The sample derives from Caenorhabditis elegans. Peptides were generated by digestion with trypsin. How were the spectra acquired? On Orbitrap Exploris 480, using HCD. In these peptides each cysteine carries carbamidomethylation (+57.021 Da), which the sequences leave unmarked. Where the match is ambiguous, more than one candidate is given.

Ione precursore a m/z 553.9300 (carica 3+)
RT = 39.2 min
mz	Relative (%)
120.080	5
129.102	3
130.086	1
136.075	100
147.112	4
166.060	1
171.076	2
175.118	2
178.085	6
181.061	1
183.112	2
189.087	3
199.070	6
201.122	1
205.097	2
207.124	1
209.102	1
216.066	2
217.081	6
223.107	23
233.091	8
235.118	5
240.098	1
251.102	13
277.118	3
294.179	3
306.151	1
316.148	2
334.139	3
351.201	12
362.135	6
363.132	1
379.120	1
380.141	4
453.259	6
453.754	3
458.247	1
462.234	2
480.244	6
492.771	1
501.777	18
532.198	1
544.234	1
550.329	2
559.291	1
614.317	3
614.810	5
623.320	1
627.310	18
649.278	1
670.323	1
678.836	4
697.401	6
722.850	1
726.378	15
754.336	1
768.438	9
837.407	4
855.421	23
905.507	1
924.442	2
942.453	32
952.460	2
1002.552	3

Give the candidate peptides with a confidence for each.
* (-17.03)-QSSEQDPHAFVYIR - 0.99

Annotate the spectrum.
* 120.080 = imm(F)
* 136.075 = imm(Y)
* 171.076 = a2
* 175.118 = y1
* 181.061 = b2-18
* 189.087 = internal SE-28
* 199.070 = b2
* 207.124 = internal PH-28
* 209.102 = internal HA
* 217.081 = internal SE
* 235.118 = internal PH
* 501.777 = y8(2+)
* 550.329 = y4
* 559.291 = y9(2+)
* 614.317 = y10-18(2+)
* 614.810 = y10-17(2+)
* 623.320 = y10(2+)
* 678.836 = y11-18(2+)
* 697.401 = y5
* 722.850 = y12-17(2+)
* 768.438 = y6
* 1002.552 = y8

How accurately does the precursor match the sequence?
Theoretical m/z = 553.9302, thus error = -0.4 ppm.

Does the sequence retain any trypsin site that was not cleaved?
No missed cleavages.

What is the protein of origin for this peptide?
Vitellogenin-6 (vit-6, P18948), residues 791 to 804.

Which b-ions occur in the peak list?
b2.